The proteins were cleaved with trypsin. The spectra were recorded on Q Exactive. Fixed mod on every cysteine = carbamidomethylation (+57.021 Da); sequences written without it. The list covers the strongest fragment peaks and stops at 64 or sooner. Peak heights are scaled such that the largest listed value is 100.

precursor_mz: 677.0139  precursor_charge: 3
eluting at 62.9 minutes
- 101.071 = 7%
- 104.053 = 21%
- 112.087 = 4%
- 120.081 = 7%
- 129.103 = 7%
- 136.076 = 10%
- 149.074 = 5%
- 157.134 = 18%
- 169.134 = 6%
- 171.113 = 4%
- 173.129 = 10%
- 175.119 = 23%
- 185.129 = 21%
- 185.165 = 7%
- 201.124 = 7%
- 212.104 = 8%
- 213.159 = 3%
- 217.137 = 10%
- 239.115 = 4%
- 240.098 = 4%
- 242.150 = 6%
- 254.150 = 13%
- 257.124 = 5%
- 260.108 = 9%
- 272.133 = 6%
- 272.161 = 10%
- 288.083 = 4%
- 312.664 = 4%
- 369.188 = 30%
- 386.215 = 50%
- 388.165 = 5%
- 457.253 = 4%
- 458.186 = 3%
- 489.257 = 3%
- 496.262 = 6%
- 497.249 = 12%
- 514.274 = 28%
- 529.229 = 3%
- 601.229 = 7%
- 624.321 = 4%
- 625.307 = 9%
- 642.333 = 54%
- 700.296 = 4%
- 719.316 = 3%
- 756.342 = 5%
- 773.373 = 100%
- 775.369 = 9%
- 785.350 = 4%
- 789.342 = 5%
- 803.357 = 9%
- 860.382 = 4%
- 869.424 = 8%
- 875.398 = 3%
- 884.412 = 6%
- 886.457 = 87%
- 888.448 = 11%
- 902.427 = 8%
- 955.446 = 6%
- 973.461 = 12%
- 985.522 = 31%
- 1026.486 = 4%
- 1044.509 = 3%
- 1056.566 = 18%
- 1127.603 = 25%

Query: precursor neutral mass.
The expression (m/z − 1.00728) × 3 evaluates to 2028.020 Da.

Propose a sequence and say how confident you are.
IASLMDDGVAAVIMQQPNR (confidence 99%)

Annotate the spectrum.
y1 (175.119); y3 (386.215); y4 (514.274); y5 (642.333); y6 (773.373); y7 (886.457); y8 (985.522); y9 (1056.566); y10 (1127.603); b2 (185.129); b3 (272.161); b8 (803.357); b9 (902.427); b10 (973.461); b11 (1044.509); y2-NH3 (272.133); y3-NH3 (369.188); y4-H2O (496.262); y4-NH3 (497.249); y5-NH3 (625.307); y6-NH3 (756.342); y7-NH3 (869.424); b3-H2O (254.150); b8-H2O (785.350); b9-H2O (884.412); b11-H2O (1026.486); a2 (157.134); a8 (775.369); internal VA (171.113); internal SL-CO (173.129); internal VI-CO (185.165); internal SL (201.124); internal PN (212.104); internal VI (213.159); internal VAA (242.150); internal QQ (257.124); internal MQ (260.108); internal DDG (288.083); internal MQQ (388.165); Imm-Q (101.071); Imm-M (104.053); Imm-R-NH3 (112.087)

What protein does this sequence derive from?
Glycine dehydrogenase subunit 1 (gcvP1, S5ZVJ8, Treponema pedis), residues 188 to 206.

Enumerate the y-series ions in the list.
y1, y3, y4, y5, y6, y7, y8, y9 and y10.

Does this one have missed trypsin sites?
None were missed.